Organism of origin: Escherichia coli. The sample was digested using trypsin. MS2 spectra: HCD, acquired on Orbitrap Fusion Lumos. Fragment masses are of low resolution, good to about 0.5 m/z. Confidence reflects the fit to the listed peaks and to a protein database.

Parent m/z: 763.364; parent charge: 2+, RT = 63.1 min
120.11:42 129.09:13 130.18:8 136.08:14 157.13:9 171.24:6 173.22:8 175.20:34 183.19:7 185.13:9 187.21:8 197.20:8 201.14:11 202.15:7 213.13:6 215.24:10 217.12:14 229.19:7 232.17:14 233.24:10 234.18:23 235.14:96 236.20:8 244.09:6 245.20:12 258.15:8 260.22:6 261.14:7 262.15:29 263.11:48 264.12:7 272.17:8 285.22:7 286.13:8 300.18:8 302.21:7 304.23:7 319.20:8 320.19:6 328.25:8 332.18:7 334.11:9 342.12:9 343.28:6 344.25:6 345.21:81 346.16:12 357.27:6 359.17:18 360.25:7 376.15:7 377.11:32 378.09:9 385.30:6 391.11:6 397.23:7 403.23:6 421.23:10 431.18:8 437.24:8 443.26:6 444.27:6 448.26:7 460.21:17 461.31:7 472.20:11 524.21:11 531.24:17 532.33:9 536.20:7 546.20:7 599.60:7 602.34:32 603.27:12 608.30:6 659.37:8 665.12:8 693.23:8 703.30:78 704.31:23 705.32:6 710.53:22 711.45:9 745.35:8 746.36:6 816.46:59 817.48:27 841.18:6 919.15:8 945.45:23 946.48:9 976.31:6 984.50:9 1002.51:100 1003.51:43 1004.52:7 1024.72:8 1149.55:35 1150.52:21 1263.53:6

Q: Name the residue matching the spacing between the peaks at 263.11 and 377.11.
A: A residue mass of 114.04, that of asparagine (N), matches the observed gap of 114.00.

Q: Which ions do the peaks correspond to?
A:
y_1 +R 175.20
y_2 +G 232.17
y_3 +I 345.21
y_4 +D 460.21
y_5 +A 531.24
y_6 +A 602.34
y_7 +T 703.30
y_8 +I 816.46
y_9 +E 945.45
y_10 +G 1002.51
y_11 +F 1149.55
y_12 +N 1263.53
b_2 +DF 263.11
b_3 +N 377.11
b_4 +F 524.21
y_1-H2O 157.13
y_3-NH3 328.25
y_4-NH3 443.26
y_10-H2O 984.50
b_2-H2O 245.20
b_3-H2O 359.17
b_6-NH3 693.23
a_2 235.14
F immonium 120.11
b_3 isotope 378.09
y_4 isotope 461.31
y_6 isotope 603.27
y_7 isotope 704.31
y_8 isotope 817.48
y_9 isotope 946.48
y_10 isotope 1003.51
y_11 isotope 1150.52

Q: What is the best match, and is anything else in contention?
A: DFNFGEITAADIGR, probability 99%

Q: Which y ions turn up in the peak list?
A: y1, y2, y3, y4, y5, y6, y7, y8, y9, y10, y11 and y12.

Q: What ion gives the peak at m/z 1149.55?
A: m/z 1149.55 is due to y_11, that is, the last 11 residues (FGEITAADIGR), charge 1+.

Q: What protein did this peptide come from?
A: Cytochrome c peroxidase Ccp (ccp, P37197), residues 373 to 386.